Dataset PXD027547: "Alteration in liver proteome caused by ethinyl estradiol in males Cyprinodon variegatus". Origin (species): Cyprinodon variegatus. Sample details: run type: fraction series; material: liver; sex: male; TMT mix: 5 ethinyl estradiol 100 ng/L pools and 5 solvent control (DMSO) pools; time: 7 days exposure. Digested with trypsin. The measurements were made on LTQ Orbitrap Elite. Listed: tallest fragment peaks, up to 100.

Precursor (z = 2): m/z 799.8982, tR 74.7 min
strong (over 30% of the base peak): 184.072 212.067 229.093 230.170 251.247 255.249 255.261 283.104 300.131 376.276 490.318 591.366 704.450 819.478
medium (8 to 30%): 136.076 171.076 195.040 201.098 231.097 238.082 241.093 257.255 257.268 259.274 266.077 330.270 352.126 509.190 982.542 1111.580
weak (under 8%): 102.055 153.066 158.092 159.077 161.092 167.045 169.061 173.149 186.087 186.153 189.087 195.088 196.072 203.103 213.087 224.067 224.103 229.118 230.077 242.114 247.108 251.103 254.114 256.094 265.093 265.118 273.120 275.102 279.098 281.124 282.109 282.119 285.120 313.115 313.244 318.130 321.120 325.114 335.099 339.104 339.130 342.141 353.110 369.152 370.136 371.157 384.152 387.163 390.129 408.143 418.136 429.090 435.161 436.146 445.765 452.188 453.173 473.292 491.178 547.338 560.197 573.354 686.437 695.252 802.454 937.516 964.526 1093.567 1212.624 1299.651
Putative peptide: NNASTEYDLTNK[TMT6plex] 0.99
Mods: a TMT 6/10/11-plex tag on K12
Calculated monoisotopic mass: 1597.7787 Da
Precursor error: +2.0 ppm
Matched intensity: 60%
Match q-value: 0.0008
Order not shown by the fragments: none
Peaks accounted for: imm(E) (102.055); imm(Y) (136.076); internal NA-CO (158.092); internal AS (159.077); internal ST-CO (161.092); internal ST-H2O (171.076); internal NA (186.087); internal ST (189.087); a2+ (201.098); internal TE-CO (203.103); b2-NH3+ (212.067); internal TE-H2O (213.087); b2+ (229.093); internal DL (229.118); intact tag (230.170); internal TE (231.097); internal YD-CO (251.103); internal NAS (273.120); internal YD (279.098); b3-H2O+ (282.119); b3-NH3+ (283.104); b3+ (300.131); internal STE (318.130); b4-H2O+ (369.152); b4-NH3+ (370.136); y1+ (376.276); b4+ (387.163); internal EYD-H2O (390.129); internal EYD (408.143); y2-NH3+ (473.292); y2+ (490.318); internal TEYD (509.190); y3-H2O+ (573.354); y3+ (591.366); y4-H2O+ (686.437); y4+ (704.450); y5-NH3+ (802.454); y5+ (819.478); y6-H2O+ (964.526); y6+ (982.542); y7-H2O+ (1093.567); y7+ (1111.580); y8+ (1212.624); y9+ (1299.651)